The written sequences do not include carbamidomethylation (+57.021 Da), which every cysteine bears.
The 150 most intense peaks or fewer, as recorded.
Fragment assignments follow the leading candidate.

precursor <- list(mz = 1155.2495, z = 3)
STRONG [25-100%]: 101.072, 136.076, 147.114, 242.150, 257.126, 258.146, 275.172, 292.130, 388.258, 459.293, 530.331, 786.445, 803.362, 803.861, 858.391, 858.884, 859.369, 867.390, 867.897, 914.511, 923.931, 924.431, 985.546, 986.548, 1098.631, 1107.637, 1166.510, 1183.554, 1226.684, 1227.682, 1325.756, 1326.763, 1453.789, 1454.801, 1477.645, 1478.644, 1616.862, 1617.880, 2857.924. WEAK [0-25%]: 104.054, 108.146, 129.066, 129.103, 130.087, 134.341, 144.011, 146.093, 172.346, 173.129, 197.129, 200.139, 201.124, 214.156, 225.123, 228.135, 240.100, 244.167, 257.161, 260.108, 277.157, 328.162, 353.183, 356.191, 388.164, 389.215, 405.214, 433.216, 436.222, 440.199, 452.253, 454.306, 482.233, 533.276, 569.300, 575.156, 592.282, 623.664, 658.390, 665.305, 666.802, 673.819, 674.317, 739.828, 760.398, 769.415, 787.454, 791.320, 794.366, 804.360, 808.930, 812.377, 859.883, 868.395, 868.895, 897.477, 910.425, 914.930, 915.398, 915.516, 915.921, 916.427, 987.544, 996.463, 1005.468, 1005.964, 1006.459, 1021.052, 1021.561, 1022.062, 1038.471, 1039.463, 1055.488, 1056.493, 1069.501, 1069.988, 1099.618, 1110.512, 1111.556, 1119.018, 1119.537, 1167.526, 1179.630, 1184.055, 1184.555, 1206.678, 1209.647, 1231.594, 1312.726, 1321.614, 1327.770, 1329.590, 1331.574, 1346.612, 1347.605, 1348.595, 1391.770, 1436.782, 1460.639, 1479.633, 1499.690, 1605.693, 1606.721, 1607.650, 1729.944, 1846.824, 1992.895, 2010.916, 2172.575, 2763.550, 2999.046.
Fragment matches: 147.114 (y(1)); 275.172 (y(2)); 388.258 (y(3)); 459.293 (y(4)); 530.331 (y(5)); 658.390 (y(6)); 786.445 (y(7)); 914.511 (y(8)); 985.546 (y(9)); 1098.631 (y(10)); 1226.684 (y(11)); 1325.756 (y(12)); 1453.789 (y(13)); 1616.862 (y(14)); 808.930 (y(14)²⁺); 1729.944 (y(15)); 242.150 (b(2)); 1055.488 (b(8)); 1183.554 (b(9)); 592.282 (b(9)²⁺); 1346.612 (b(10)); 673.819 (b(10)²⁺); 1477.645 (b(11)); 1605.693 (b(12)); 803.362 (b(12)²⁺); 867.390 (b(13)²⁺); 1846.824 (b(14)); 923.931 (b(14)²⁺); 1005.468 (b(15)²⁺); 1069.501 (b(16)²⁺); 1119.018 (b(17)²⁺); 129.103 (y(1)-H2O); 130.087 (y(1)-NH3); 257.161 (y(2)-H2O); 258.146 (y(2)-NH3); 769.415 (y(7)-NH3); 897.477 (y(8)-NH3); 1209.647 (y(11)-NH3); 1436.782 (y(13)-NH3); 225.123 (b(2)-NH3); 353.183 (b(3)-NH3); 482.233 (b(4)-NH3); 1038.471 (b(8)-NH3); 1166.510 (b(9)-NH3); 1329.590 (b(10)-NH3); 665.305 (b(10)-NH3²⁺); 1460.639 (b(11)-NH3); 794.366 (b(12)-H2O²⁺); 858.391 (b(13)-H2O²⁺); 914.930 (b(14)-H2O²⁺); 1992.895 (b(15)-NH3); 996.463 (b(15)-H2O²⁺); 1110.512 (b(17)-NH3²⁺); 101.072 (a(1)); 214.156 (a(2)); 200.139 (internal-QV-CO); 228.135 (internal-QV); 257.126 (internal-QQ); 260.108 (internal-MQ); 277.157 (internal-LY); 292.130 (internal-YQ); 328.162 (internal-AQQ); 356.191 (internal-QVQ); 388.164 (internal-MQQ); 405.214 (internal-QLY); 533.276 (internal-QQLY); 104.054 (imm M); 136.076 (imm Y); 674.317 (b(10)²⁺ isotope); 787.454 (y(7) isotope); 803.861 (b(12)²⁺ isotope); 804.360 (b(12)²⁺ 2nd isotope); 867.897 (b(13)²⁺ isotope); 868.395 (b(13)²⁺ 2nd isotope); 868.895 (b(13)²⁺ 3rd isotope); 915.516 (y(8) isotope); 924.431 (b(14)²⁺ isotope); 986.548 (y(9) isotope); 987.544 (y(9) 2nd isotope); 1005.964 (b(15)²⁺ isotope); 1006.459 (b(15)²⁺ 2nd isotope); 1056.493 (b(8) isotope); 1184.555 (b(9) isotope); 1227.682 (y(11) isotope); 1326.763 (y(12) isotope); 1327.770 (y(12) 2nd isotope); 1347.605 (b(10) isotope); 1454.801 (y(13) isotope); 1478.644 (b(11) isotope)
Best match: QLQEQHYQQYMQQLYQVQLAQQQAALQK with an M+1 precursor
Probability: 0.90
Other candidates: none found
Molecular formula: C152H236N44O47S
Source protein: Golgi resident protein GCP60 (ACBD3, Q9H3P7)
Position in protein: 279-306
Observed mass: 3462.727 Da (M+1 peak)

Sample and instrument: The material is from Homo sapiens. The sample: material: cell line; strain: TYKNU. Digestion enzyme: trypsin. The peptide ions were fragmented by HCD.